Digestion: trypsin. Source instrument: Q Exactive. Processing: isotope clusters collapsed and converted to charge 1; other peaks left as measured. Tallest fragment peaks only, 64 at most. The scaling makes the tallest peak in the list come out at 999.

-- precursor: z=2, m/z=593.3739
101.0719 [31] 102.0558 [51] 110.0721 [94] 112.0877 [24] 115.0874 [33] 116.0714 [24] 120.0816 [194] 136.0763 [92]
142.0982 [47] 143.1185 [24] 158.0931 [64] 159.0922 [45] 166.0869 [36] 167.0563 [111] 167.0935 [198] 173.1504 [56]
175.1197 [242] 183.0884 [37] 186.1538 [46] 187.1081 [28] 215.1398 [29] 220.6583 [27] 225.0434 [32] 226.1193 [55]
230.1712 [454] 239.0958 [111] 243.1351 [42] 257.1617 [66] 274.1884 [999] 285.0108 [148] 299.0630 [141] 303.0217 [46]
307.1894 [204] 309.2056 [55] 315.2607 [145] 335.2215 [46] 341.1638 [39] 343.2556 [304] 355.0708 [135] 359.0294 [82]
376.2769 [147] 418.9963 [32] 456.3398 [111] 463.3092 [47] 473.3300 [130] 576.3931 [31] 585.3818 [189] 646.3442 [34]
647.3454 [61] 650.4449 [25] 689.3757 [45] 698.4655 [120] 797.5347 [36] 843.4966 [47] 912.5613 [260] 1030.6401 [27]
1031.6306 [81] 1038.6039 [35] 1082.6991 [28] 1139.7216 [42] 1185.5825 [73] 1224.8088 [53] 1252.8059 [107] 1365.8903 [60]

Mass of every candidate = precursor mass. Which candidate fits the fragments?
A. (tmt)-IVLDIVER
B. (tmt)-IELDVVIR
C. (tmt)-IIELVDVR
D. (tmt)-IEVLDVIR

(tmt)-IIELVDVR, labeled C.

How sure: 0.99
Fragment ions: 175.1197 y(1), 274.1884 y(2), 843.4966 y(7), 343.2556 b(1), 456.3398 b(2), 585.3818 b(3), 698.4655 b(4), 797.5347 b(5), 912.5613 b(6), 158.0931 y(1)-17, 257.1617 y(2)-17, 315.2607 a(1), 215.1398 int IE-28, 243.1351 int IE, 102.0558 imm E, 112.0877 imm R-17, 230.1712 cleaved tag